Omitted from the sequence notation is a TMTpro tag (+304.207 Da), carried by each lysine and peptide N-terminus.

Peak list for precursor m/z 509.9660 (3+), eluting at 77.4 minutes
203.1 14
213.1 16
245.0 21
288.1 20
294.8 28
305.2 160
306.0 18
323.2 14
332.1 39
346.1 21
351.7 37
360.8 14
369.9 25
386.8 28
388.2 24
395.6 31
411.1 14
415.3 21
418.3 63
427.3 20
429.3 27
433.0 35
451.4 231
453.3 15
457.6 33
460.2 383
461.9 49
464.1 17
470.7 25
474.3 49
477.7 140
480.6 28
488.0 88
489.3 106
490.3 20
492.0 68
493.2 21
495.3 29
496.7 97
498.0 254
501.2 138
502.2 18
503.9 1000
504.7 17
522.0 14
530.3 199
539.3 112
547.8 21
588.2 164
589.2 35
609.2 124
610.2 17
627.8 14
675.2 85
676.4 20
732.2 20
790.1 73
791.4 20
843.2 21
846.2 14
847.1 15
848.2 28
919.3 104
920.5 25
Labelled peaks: y_3 (609.2), y_3^2 (305.2), y_5^2 (427.3), y_6^2 (470.7), b_2 (489.3), b_3 (588.2), b_4 (675.2), b_5^2 (395.6), b_6 (919.3), b_6^2 (460.2), b_8^2 (539.3), b_8-18^2 (530.3), y_1 or b_6-18^2 (451.4), prec-18^3 (503.9), b_2 iso1 (490.3), b_3 iso1 (589.2), y_3 iso1 (610.2), b_4 iso1 (676.4), b_6 iso1 (920.5)
Best hit: LAVSDETGK
Assignment confidence: 0.99
Close rivals: none close
Chemical formula: C54[13C]14H116N12[15N]4O22
Calculated monoisotopic mass: 1526.8801 Da
Matched intensity: 62%
Bond coverage: 6 of 8
Precursor neutral mass: 1526.876 Da
Order not fixed by the main ion series: L1-A2, T7-G8

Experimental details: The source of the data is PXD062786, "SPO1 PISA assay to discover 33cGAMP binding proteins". The material is from Bacillus phage SPO1. Recorded for this sample: material: phage-infected cell lysate; extract: soluble protein after heat treatment (PISA); multiplexed conditions: buffer control, 3′3′-cGAMP 200 µM, 3′3′-cGG 200 µM; heat gradient 48–58 °C. The sample was digested using trypsin. Run on Orbitrap Eclipse, fragmented with CID. Low-resolution MS/MS; allow 0.5 m/z on fragment masses.